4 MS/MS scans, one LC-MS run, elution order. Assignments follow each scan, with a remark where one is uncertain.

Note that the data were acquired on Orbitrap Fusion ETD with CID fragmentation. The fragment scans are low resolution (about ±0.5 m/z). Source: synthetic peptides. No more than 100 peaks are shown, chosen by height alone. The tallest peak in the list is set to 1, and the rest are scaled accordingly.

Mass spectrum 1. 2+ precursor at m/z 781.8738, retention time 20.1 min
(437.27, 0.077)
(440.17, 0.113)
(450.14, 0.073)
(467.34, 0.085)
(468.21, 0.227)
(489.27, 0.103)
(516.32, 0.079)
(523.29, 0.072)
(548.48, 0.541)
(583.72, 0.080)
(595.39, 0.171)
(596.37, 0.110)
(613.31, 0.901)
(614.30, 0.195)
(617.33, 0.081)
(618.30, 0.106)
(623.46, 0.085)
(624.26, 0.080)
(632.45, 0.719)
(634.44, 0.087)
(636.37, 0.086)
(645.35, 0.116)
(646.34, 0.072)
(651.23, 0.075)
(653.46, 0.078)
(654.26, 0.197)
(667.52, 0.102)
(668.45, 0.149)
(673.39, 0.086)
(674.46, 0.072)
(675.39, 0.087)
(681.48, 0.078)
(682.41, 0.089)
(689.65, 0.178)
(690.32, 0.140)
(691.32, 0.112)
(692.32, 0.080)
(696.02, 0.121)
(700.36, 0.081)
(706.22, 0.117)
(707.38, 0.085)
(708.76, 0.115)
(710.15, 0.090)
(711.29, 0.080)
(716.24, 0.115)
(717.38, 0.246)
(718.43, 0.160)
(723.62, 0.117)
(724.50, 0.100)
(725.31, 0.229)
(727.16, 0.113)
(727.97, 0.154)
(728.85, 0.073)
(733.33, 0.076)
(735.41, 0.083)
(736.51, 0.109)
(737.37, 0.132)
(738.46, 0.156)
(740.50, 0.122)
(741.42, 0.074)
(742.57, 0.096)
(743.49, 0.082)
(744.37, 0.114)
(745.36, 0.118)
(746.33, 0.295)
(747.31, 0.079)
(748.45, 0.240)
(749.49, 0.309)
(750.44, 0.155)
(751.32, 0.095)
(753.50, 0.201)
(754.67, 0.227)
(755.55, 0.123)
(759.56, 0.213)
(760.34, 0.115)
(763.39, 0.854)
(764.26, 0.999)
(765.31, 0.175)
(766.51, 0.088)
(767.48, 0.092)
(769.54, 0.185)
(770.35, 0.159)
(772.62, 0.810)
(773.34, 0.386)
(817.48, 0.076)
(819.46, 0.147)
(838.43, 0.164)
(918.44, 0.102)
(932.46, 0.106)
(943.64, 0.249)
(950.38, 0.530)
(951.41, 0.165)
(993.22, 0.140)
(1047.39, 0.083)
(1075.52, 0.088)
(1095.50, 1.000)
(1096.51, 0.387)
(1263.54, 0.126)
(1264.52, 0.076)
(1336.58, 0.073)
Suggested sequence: SPDPAPC[+57.0215]GPAPPGNTK (confidence 90%)
Formula: C66H103N19O23S
Error: +8.7 ppm
Bonds covered: 7 of 15
Precursor neutral mass: 1561.733 Da
Order not fixed by the main ion series: P2-D3, P6-C7, G8-A10, P12-K16
What each peak is:
1095.50 → y11
764.26 → b8-18
613.31 → y6
772.62 → precursor-18(2+)
632.45 → y13(2+)
548.48 → y11(2+)
950.38 → b10
1096.51 → y11 isotope
725.31 → b7
468.21 → b5
614.30 → y6 isotope
765.31 → b8-18 isotope
951.41 → b10 isotope
838.43 → y9
738.46 → y15(2+)
1263.54 → y13
440.17 → a5
932.46 → b10-18
1047.39 → b11
583.72 → y12(2+)
516.32 → y5
1264.52 → y13 isotope
450.14 → b5-18

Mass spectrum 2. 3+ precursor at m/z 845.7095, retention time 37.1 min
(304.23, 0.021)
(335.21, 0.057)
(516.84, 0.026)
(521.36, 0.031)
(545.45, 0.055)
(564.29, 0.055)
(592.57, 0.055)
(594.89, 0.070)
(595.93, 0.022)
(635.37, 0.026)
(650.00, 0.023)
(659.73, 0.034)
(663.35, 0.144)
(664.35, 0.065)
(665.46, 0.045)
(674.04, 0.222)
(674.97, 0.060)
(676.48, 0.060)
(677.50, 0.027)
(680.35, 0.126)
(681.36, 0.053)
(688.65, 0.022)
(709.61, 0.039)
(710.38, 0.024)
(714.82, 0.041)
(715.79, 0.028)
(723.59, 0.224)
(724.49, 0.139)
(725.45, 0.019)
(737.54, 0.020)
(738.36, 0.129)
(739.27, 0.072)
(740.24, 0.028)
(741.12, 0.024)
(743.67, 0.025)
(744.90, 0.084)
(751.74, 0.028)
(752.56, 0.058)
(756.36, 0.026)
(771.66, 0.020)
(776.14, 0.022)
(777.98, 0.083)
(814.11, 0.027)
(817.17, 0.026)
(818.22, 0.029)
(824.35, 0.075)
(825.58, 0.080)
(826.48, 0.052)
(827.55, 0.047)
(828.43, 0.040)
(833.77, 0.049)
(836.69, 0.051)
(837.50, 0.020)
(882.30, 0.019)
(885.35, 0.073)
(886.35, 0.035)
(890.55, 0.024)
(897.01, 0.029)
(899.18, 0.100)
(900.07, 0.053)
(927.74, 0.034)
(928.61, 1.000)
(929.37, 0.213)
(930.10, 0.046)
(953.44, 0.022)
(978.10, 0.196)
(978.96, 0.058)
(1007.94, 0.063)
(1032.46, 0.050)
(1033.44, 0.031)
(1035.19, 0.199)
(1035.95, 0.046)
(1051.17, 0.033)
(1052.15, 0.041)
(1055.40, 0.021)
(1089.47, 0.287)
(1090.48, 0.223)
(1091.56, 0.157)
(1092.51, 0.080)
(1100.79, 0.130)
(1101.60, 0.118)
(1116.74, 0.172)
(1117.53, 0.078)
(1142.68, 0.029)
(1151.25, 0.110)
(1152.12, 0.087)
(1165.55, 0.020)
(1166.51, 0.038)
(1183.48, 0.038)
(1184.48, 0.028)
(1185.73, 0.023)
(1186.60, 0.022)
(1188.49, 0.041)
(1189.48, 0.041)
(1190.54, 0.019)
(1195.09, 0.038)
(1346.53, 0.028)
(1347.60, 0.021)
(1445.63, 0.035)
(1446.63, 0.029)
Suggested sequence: AFAEHC[+57.0215]PELQYVGFM[+15.9949]GC[+57.0215]SVTSK as its M+1 isotope (confidence 60%) or AFAEHC[+57.0215]PELQ[+0.9840]YVGFM[+15.9949]GC[+57.0215]SVTSK (confidence 25%)
The extra dalton could be deamidation or an isotope peak.
Precursor neutral mass: 2534.107 Da (M+1 peak)
What each peak is for the first candidate:
1089.47 → y10
723.59 → b12(2+)
1090.48 → y10 isotope
674.04 → b11(2+)
663.35 → y6-18
1100.79 → b19(2+)
738.36 → y7
1151.25 → b20(2+)
899.18 → b15(2+)
825.58 → b14(2+)
885.35 → y8
739.27 → y7 isotope
594.89 → y11(2+)
676.48 → y12(2+)
335.21 → y3
1032.46 → y9
1188.49 → y11
1183.48 → b10
1166.51 → b10-17
1445.63 → b12
886.35 → y8 isotope
1033.44 → y9 isotope
521.36 → y5
1446.63 → b12 isotope
1346.53 → b11
1184.48 → b10 isotope
1347.60 → b11 isotope
1055.40 → b9
1165.55 → b10-18

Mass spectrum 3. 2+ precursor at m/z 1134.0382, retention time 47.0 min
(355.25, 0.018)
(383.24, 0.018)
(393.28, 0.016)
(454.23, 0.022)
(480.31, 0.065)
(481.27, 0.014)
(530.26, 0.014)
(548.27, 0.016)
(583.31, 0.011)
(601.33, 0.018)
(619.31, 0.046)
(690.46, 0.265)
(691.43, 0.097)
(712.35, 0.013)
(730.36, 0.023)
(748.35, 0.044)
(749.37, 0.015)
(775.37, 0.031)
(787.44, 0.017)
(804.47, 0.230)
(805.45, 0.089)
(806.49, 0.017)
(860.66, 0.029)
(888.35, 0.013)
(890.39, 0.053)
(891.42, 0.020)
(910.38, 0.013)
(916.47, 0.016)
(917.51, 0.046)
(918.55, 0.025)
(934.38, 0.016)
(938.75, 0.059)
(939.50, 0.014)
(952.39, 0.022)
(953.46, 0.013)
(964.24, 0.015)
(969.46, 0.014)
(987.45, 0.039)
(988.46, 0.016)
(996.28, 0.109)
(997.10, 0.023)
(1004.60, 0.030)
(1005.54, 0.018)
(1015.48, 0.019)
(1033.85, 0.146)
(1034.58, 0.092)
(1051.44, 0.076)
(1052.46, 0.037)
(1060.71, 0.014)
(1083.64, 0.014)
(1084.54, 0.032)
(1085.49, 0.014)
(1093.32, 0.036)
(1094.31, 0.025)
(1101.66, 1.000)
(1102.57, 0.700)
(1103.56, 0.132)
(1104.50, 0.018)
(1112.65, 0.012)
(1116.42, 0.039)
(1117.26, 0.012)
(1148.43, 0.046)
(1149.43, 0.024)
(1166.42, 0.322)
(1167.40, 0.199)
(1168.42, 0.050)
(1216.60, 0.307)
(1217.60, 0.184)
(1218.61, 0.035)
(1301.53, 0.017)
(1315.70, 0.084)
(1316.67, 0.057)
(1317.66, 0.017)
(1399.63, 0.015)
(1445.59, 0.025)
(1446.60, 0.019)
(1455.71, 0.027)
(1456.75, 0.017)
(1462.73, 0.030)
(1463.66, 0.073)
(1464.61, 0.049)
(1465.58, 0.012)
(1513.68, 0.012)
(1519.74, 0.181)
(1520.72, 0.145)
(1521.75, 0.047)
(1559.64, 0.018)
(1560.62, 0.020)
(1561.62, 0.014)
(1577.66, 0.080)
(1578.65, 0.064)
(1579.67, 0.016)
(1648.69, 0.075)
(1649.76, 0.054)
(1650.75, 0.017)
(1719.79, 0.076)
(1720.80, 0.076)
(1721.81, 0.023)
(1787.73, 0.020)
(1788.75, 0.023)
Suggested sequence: FEN[+0.9840]GVAEGM[+15.9949]VDPSLNPISAFR (confidence 90%)
Formula: C99H151N25O34S
Error: +1.9 ppm
Bonds covered: 13 of 20
Precursor neutral mass: 2266.062 Da
Order not fixed by the main ion series: F1-E2, N3-V5, P16-I17, S18-R21
What each peak is:
1101.66 → y10
1102.57 → y10 isotope
1166.42 → b11
1216.60 → y11
690.46 → y6
804.47 → y7
1167.40 → b11 isotope
1217.60 → y11 isotope
1519.74 → y14
1520.72 → y14 isotope
996.28 → y19(2+)
691.43 → y6 isotope
1315.70 → y12
1577.66 → b15
1051.44 → b10
1720.80 → y16 isotope
1719.79 → y16
1648.69 → y15
1463.66 → b14
480.31 → y4
1578.65 → b15 isotope
1316.67 → y12 isotope
1649.76 → y15 isotope
1464.61 → b14 isotope
1148.43 → b11-18
619.31 → b6
917.51 → y8
748.35 → b7
1052.46 → b10 isotope
1084.54 → y10-17
1004.60 → y9
1462.73 → y13
860.66 → y16(2+)
918.55 → y8 isotope
1445.59 → b14-18
730.36 → b7-18
952.39 → b9
1560.62 → b15-17
1005.54 → y9 isotope
749.37 → b7 isotope
1085.49 → y10-17 isotope
481.27 → y4 isotope
1561.62 → b15-17 isotope
953.46 → b9 isotope

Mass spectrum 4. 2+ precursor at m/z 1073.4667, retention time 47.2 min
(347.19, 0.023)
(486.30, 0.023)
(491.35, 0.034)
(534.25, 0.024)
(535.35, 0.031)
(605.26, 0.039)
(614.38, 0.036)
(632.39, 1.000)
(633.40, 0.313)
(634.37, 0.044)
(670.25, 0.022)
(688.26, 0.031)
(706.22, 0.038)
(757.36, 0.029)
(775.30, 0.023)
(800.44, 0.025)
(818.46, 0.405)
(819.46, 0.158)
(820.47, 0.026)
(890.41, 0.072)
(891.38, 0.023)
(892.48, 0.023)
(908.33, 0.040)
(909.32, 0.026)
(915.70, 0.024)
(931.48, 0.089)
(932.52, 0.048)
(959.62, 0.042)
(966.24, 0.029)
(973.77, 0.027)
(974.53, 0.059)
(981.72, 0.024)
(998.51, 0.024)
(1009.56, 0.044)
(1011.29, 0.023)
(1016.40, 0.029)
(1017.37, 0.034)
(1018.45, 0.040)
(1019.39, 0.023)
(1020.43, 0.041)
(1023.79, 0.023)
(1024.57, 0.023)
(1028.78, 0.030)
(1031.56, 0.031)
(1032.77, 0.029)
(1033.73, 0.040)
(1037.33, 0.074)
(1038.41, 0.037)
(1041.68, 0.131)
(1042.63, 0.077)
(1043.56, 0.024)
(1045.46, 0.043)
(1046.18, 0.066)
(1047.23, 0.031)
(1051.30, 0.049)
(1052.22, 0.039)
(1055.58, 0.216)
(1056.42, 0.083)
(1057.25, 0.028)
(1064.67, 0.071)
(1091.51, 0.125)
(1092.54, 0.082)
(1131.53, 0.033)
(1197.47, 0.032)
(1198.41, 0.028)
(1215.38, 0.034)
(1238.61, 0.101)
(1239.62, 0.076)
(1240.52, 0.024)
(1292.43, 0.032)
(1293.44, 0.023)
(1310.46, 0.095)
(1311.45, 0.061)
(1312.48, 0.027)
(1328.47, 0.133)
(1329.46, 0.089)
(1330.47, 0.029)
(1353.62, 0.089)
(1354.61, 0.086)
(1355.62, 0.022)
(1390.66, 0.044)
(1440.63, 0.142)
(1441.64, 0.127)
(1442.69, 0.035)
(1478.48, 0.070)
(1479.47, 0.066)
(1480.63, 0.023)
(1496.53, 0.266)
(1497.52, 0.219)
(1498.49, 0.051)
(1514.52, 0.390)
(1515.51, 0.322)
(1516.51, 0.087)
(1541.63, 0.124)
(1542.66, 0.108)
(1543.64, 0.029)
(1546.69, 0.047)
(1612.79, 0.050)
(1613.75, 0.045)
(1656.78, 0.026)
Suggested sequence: SDDDTATSDFC[+57.0215]LWPSTLSK (confidence 99%)
Formula: C91H136N22O36S
Error: -0.9 ppm
Bonds covered: 11 of 18
Precursor neutral mass: 2144.919 Da
Order not fixed by the main ion series: S1-T5, S15-T16, L17-K19
What each peak is:
632.39 → y6
818.46 → y7
1514.52 → b13
1515.51 → b13 isotope
633.40 → y6 isotope
1496.53 → b13-18
1497.52 → b13-18 isotope
819.46 → y7 isotope
1440.63 → y12
1328.47 → b12
1441.64 → y12 isotope
1091.51 → y9
1541.63 → y13
1542.66 → y13 isotope
1238.61 → y10
1310.46 → b12-18
931.48 → y8
1353.62 → y11
1329.46 → b12 isotope
1354.61 → y11 isotope
1092.54 → y9 isotope
1239.62 → y10 isotope
1037.33 → b10-18
1311.45 → b12-18 isotope
1612.79 → y14
932.52 → y8 isotope
1613.75 → y14 isotope
908.33 → b9
605.26 → b6
706.22 → b7
1038.41 → b10-18 isotope
614.38 → y6-18
1215.38 → b11
1197.47 → b11-18
535.35 → y5
688.26 → b7-18
1198.41 → b11-18 isotope
909.32 → b9 isotope
800.44 → y7-18
534.25 → b5
775.30 → b8-18
347.19 → y3